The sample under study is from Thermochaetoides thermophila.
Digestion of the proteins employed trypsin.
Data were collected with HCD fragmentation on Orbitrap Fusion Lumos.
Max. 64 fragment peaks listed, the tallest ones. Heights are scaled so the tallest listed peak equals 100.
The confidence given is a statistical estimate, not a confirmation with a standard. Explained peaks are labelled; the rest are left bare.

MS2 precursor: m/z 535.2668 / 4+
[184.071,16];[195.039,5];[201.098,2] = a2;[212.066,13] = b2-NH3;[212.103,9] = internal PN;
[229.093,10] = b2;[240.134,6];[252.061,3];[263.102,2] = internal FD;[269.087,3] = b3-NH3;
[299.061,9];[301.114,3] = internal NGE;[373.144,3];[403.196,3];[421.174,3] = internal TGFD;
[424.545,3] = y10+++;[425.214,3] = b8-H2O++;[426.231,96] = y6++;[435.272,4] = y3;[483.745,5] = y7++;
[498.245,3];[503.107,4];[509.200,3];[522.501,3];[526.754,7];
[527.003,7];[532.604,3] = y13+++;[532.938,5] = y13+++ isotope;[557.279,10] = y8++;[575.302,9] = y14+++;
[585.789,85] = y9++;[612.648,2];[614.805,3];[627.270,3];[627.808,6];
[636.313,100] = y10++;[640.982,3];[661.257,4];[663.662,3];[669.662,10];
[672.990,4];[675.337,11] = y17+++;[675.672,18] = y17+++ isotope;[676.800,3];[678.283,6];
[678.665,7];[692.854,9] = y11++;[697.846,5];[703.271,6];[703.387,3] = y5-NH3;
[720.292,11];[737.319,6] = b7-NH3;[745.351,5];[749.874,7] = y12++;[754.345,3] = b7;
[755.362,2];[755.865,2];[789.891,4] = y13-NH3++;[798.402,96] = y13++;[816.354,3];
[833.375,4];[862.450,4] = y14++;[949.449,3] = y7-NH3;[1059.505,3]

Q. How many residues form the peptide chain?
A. Residue count: 18.

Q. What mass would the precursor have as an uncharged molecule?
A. Computed: 2137.038 Da. Method: (m/z − 1.00728) × 4.

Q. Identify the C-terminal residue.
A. R, that is, arginine.

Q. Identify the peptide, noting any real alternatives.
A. NNGEKPNITGFDMREFLR
Probability correct: 0.99